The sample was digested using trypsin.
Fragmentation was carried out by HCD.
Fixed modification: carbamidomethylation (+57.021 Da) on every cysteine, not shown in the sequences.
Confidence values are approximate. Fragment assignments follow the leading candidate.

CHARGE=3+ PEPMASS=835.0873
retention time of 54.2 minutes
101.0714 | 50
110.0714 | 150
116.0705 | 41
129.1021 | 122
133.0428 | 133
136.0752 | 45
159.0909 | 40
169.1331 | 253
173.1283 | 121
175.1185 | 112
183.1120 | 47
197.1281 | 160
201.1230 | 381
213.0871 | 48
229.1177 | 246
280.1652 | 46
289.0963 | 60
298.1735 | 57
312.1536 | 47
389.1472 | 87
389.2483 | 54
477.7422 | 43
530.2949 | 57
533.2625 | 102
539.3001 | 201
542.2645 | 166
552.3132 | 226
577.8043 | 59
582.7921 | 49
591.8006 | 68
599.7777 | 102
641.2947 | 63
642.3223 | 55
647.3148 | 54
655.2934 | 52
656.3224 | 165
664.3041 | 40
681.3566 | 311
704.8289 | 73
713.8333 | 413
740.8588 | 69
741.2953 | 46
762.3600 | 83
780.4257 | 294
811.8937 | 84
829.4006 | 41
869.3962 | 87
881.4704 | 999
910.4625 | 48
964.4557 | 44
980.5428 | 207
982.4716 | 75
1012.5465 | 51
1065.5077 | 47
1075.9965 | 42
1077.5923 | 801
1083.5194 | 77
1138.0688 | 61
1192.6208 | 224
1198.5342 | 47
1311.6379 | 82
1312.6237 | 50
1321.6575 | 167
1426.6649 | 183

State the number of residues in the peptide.
21 residues long.

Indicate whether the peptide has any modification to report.
The answer is no.

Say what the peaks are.
175.1185	y1
389.2483	y3
552.3132	y4
681.3566	y5
780.4257	y6
881.4704	y7
980.5428	y8
1077.5923	y9
539.3001	y9 2+
1192.6208	y10
1321.6575	y11
1138.0688	y19 2+
229.1177	b2
389.1472	b3
741.2953	b6
869.3962	b7
982.4716	b8
1083.5194	b9
542.2645	b9 2+
591.8006	b10 2+
1311.6379	b11
656.3224	b11 2+
1426.6649	b12
713.8333	b12 2+
762.3600	b13 2+
811.8937	b14 2+
530.2949	y9-H2O 2+
964.4557	b8-H2O
1065.5077	b9-H2O
533.2625	b9-H2O 2+
582.7921	b10-H2O 2+
647.3148	b11-H2O 2+
704.8289	b12-H2O 2+
201.1230	a2
829.4006	precursor-NH3 3+
169.1331	internal PV-CO
197.1281	internal PV
213.0871	internal DP
280.1652	internal PVT-H2O
289.0963	internal CQ
298.1735	internal PVT
312.1536	internal DPV
101.0714	Q immonium
110.0714	H immonium
133.0428	C(cam) immonium
136.0752	Y immonium

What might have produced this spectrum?
* VECQSHKLTVEDPVTVEYITR (firm)

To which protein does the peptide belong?
Proteasome subunit alpha-type 8 (PSMA8, Q8TAA3), residues 97 to 117.

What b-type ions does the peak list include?
b2, b3, b6, b7, b8, b9, b10, b11, b12, b13 and b14.

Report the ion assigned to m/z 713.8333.
Ion: b12 2+. m/z: 713.8333. Corresponds to the first 12 residues (VECQSHKLTVED), charge 2+.

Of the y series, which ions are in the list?
y1, y3, y4, y5, y6, y7, y8, y9, y10, y11 and y19.